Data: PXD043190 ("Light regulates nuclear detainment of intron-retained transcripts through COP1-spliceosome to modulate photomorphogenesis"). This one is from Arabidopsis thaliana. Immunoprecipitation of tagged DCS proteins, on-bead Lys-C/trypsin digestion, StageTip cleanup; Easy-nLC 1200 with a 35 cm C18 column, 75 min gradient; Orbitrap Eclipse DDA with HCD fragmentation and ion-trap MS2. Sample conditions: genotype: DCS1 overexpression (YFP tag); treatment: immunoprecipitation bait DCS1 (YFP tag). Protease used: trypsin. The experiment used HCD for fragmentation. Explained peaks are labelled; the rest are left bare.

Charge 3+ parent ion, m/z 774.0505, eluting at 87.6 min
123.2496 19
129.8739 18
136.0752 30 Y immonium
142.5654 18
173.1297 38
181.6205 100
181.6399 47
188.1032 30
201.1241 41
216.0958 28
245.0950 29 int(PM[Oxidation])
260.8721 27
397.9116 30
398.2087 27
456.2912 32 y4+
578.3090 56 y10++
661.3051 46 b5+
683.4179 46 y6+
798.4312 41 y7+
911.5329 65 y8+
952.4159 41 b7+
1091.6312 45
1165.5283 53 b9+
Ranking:
1. RIDEM[Oxidation]YQVNPM[Oxidation]LDNLPAIR - 90%
Formula: C99H162N28O32S2; Error: -2.4 ppm; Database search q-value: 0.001; Stretches of unproven order: R1-M5, Y6-Q7, V8-N9, P10-M11, N14-L15, P16-R19